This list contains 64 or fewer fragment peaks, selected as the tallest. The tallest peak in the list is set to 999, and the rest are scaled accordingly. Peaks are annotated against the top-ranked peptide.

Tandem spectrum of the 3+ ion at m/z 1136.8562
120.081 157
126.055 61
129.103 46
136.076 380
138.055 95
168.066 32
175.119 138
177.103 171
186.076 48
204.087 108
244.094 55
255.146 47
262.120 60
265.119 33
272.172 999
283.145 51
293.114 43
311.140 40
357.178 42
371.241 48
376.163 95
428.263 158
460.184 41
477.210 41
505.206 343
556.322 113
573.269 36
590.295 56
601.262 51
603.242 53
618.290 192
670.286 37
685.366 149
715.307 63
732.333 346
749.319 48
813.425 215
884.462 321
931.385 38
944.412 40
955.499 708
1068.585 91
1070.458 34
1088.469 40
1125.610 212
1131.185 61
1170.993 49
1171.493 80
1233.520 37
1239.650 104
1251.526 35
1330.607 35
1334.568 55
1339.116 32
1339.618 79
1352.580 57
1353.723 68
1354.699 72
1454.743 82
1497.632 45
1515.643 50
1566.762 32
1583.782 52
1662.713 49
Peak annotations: 175.119 = y1 | 272.172 = y2 | 371.241 = y3 | 428.263 = y4 | 556.322 = y5 | 685.366 = y6 | 813.425 = y7 | 884.462 = y8 | 955.499 = y9 | 1068.585 = y10 | 1125.610 = y11 | 1239.650 = y12 | 1454.743 = y14 | 1583.782 = y15 | 1339.116 = y24^2+ | 262.120 = b2 | 376.163 = b3 | 505.206 = b4 | 618.290 = b5 | 732.333 = b6 | 944.412 = b8 | 1088.469 = b10 | 1251.526 = b11 | 1352.580 = b12 | 1515.643 = b13 | 1662.713 = b14 | 255.146 = y2-NH3 | 1566.762 = y15-NH3 | 1330.607 = y24-NH3^2+ | 601.262 = b5-NH3 | 715.307 = b6-NH3 | 1070.458 = b10-H2O | 1233.520 = b11-H2O | 1334.568 = b12-H2O | 1497.632 = b13-H2O | 177.103 = a1 | 477.210 = a4 | 590.295 = a5 | 1131.185 = parent-NH3^3+ | 244.094 = int NE | 265.119 = int YT | 283.145 = int YF-CO | 293.114 = int YE | 311.140 = int YF | 357.178 = int NEI | 120.081 = imm. F | 136.076 = imm. Y | 1339.618 = y24^2+ 13C
Candidate peptides: {"(+57.02)-FGNEINPDGSYTYFYETNNGIAAQEQGVPR": "low, 60%"}
Measured neutral mass: 3407.547 Da

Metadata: Source species: Bombyx mori. Experimental condition: extract: HILIC glycopeptide enrichment, trypsin in-solution digest. The peptides result from digestion with trypsin. Setup: Q Exactive HF, HCD.